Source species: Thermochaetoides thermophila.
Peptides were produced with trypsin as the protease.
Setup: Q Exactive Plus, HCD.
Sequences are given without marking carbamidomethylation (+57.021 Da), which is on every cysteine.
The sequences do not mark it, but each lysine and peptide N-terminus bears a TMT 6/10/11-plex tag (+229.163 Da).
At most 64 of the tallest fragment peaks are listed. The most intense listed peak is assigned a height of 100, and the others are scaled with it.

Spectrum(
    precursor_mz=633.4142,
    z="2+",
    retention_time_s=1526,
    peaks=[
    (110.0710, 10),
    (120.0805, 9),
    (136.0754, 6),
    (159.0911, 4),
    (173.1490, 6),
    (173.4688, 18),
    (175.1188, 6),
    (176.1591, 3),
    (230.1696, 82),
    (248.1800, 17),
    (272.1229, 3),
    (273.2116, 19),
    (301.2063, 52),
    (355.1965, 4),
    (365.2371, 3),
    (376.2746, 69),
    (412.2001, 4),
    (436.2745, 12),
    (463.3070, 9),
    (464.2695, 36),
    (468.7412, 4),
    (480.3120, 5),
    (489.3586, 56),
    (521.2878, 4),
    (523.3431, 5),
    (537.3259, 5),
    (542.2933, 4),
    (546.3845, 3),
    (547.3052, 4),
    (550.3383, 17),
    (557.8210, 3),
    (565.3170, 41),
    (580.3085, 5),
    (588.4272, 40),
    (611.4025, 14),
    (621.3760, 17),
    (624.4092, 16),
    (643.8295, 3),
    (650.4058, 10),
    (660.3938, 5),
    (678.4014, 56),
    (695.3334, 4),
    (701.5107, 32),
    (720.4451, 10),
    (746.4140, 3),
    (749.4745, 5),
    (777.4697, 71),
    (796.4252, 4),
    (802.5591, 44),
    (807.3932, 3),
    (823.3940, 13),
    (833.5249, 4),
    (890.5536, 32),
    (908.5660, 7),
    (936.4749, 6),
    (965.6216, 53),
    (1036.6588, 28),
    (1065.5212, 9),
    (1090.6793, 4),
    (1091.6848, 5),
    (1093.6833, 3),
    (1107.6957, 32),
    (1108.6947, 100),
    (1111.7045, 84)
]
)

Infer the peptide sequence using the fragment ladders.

The precursor's neutral mass is 1264.814 Da, given m/z 633.4142 and charge 2+.

We read the y series from the C-terminus, starting from water plus a proton (19.018):
y1 376.2746: +357.2568 = K(+229.16)
y2 489.3586: +113.0840 = L/I
y3 588.4272: +99.0686 = V
y4 701.5107: +113.0835 = L/I
y5 802.5591: +101.0484 = T
y6 965.6216: +163.0625 = Y
MH+ minus the last y ion: 300.20 = A with the terminal +229.16

b ions read from the N-terminal end; the starting point is a proton (1.007):
b1 301.2063: +300.1990 = A with the terminal +229.16
b2 464.2695: +163.0632 = Y
b3 565.3170: +101.0475 = T
b4 678.4014: +113.0844 = L/I
b5 777.4697: +99.0683 = V
b6 890.5536: +113.0839 = L/I
The whole peptide (MH+ - H2O) lies 357.26 above the last b ion, matching K(+229.16)

Peptide matched to the spectrum: AYTLVLK, computed mass 1264.816 Da. These steps cannot tell L from I.

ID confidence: very strong
Ion assignments:
* 136.0754 = immonium Y
* 230.1696 = cleaved tag
* 273.2116 = a(1)
* 301.2063 = b(1)
* 376.2746 = y(1)
* 436.2745 = a(2)
* 464.2695 = b(2)
* 489.3586 = y(2)
* 537.3259 = a(3)
* 547.3052 = b(3)-18
* 565.3170 = b(3)
* 588.4272 = y(3)
* 624.4092 = prec-18^2+
* 650.4058 = a(4)
* 660.3938 = b(4)-18
* 678.4014 = b(4)
* 701.5107 = y(4)
* 749.4745 = a(5)
* 777.4697 = b(5)
* 802.5591 = y(5)
* 890.5536 = b(6)
* 965.6216 = y(6)